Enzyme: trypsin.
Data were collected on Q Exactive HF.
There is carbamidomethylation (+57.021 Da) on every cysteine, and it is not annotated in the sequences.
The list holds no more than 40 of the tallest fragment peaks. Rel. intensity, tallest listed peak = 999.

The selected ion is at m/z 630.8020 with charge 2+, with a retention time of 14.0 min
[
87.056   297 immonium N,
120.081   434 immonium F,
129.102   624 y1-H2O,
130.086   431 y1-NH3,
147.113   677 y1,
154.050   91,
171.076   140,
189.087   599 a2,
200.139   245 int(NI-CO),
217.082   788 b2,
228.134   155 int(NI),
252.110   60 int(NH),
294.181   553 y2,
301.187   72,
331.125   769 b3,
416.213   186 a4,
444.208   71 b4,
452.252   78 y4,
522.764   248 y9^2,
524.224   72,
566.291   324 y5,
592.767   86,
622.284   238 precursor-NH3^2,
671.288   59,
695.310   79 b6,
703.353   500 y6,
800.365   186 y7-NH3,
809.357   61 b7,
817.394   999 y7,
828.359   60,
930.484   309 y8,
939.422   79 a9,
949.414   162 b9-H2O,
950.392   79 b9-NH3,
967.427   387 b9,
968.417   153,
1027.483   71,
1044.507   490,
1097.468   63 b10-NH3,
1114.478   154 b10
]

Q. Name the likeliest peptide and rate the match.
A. SENINHNSAFK, 0.99